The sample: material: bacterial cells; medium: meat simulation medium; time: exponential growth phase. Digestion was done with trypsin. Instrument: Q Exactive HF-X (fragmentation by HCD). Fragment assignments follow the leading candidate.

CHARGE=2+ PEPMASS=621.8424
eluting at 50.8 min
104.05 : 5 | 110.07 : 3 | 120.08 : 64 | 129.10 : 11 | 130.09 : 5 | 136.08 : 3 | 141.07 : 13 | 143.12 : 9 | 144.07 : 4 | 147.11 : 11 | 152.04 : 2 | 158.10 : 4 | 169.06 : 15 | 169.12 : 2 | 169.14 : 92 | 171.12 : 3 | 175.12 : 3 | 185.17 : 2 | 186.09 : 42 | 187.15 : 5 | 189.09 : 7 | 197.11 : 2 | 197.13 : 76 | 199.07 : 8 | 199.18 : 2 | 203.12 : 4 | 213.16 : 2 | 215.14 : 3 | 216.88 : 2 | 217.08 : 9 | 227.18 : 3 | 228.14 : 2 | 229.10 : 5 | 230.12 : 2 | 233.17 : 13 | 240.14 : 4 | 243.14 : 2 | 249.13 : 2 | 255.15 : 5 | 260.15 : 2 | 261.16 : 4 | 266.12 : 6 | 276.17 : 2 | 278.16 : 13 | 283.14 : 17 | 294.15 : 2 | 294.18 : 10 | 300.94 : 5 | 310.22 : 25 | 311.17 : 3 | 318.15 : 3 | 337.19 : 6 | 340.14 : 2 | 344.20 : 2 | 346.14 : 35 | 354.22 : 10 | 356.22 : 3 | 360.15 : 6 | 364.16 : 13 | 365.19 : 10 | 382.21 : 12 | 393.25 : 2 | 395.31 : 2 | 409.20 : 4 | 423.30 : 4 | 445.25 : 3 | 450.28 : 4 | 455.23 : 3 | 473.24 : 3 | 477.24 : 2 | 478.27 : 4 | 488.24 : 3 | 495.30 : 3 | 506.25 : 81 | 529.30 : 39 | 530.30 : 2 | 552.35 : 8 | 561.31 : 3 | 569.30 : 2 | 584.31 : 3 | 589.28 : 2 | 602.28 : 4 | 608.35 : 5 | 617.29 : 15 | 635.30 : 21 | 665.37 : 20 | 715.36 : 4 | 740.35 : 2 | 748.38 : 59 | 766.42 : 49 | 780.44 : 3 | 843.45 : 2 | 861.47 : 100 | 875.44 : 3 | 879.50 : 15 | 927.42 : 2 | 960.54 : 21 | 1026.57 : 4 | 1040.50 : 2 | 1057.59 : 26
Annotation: {"147.11": "y1 +K", "278.16": "y2 +M", "409.20": "y3 +M", "506.25": "y4 +P", "635.30": "y5 +E", "748.38": "y6 +L", "861.47": "y7 +I", "960.54": "y8 +V", "1057.59": "y9 +P", "529.30": "y9^2", "186.09": "b2 +AN", "283.14": "b3 +P", "382.21": "b4 +V", "495.30": "b5 +I", "129.10": "y1-18", "130.09": "y1-17", "260.15": "y2-18", "488.24": "y4-18", "617.29": "y5-18", "843.45": "y7-18", "169.06": "b2-17", "266.12": "b3-17", "365.19": "b4-17", "478.27": "b5-17", "158.10": "a2", "255.15": "a3", "354.22": "a4", "169.14": "internal-PV-28", "185.17": "internal-VI-28", "197.13": "internal-PV", "199.18": "internal-IL-28", "213.16": "internal-VI", "215.14": "internal-LE-28", "227.18": "internal-IL", "229.10": "internal-PM", "243.14": "internal-LE", "310.22": "internal-PVI", "311.17": "internal-NPV", "356.22": "internal-ILE", "360.15": "internal-PMM", "423.30": "internal-PVIL", "552.35": "internal-PVILE", "104.05": "imm. M"}
Leading candidate: ANPVILEPMMK (99%)
Modifications: none | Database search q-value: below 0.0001 | Stretches of unproven order: A1-N2
Further peaks fit a co-eluting peptide: DTFITGGTGVFK, 2+, precursor 621.83. Ions: b2 217.08, y2 294.18, b3 364.16, y3 393.25, b4 477.24, y6 608.35, y7 665.37, y8 766.42, y9 879.50